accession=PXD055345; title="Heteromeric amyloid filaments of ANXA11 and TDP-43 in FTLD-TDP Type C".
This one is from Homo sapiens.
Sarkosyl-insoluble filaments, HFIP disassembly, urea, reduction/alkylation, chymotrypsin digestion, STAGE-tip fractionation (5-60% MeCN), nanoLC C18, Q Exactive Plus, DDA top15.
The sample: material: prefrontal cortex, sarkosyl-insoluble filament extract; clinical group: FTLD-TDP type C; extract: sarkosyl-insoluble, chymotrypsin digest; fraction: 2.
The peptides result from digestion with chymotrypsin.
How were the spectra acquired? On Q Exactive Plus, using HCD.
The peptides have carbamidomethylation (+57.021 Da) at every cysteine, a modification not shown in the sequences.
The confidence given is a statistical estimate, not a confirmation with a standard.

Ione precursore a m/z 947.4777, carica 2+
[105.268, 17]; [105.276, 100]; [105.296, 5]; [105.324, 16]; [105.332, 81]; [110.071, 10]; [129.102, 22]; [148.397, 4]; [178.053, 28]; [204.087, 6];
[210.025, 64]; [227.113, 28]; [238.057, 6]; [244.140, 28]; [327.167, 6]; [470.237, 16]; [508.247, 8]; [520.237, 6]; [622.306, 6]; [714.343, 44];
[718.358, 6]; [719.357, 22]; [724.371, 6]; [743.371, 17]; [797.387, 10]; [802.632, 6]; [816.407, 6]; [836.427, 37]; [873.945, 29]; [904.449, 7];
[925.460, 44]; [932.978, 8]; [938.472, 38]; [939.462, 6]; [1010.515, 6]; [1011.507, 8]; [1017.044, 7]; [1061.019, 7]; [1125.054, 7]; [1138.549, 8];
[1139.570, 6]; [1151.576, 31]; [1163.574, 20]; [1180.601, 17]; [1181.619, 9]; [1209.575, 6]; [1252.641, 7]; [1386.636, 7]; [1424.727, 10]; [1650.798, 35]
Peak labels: 714.343 -> y7+; 938.472 -> precursor-H2O++; 836.427 -> b16++; 1650.798 -> y16+; 1151.576 -> y11+; 227.113 -> b2-NH3+; 244.140 -> b2+; 1163.574 -> b11-NH3+; 743.371 -> b7+; 1180.601 -> b11+; 470.237 -> b4+; 1424.727 -> y14+; 1252.641 -> y12+; 520.237 -> y5+; 939.462 -> y9-H2O+
Top hit: SRPETATPPSRPPPAEGF (prob. 90%)
PTMs: none
Elemental formula: C83H128N24O27
Calculated monoisotopic mass: 1892.9381 Da
Share of listed intensity explained: 36%
Backbone bonds with an ion: 7 of 17
Species: Homo sapiens
Neutral mass: 1892.941 Da
Stretches of unproven order: S1-R2, P3-E4, T5-A6, P8-R11, P14-E16, G17-F18